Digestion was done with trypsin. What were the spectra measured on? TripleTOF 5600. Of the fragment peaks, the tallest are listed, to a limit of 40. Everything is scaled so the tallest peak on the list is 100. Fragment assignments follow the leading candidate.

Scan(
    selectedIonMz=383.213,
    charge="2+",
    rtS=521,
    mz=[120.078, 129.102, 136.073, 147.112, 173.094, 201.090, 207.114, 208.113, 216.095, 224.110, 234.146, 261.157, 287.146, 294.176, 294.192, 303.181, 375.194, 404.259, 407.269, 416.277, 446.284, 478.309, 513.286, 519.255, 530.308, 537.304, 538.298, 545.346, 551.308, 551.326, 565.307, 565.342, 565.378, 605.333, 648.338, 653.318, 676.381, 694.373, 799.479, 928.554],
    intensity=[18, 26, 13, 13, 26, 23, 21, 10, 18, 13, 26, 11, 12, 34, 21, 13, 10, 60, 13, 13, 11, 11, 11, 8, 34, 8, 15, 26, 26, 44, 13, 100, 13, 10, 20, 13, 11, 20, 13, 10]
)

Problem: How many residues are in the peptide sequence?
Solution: A total of 7 residues.

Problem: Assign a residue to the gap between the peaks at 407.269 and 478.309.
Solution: The gap amounts to 71.040; the matching residue is alanine (A) at residue mass 71.037.

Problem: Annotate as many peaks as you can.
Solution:
m/z 147.11: y1 +K
m/z 294.18: y2 +F
m/z 407.27: y3 +I
m/z 478.31: y4 +A
m/z 565.34: y5 +S
m/z 694.37: y6 +E
m/z 201.09: b2 +AE
m/z 129.10: y1-H2O
m/z 676.38: y6-H2O
m/z 173.09: a2

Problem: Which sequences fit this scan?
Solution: AESAIFK
Confidence: 0.99
Lower-ranked matches: none in contention

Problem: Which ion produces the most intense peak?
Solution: Ion y5 is the peak at m/z 565.342: the last 5 residues (SAIFK), charge 1+.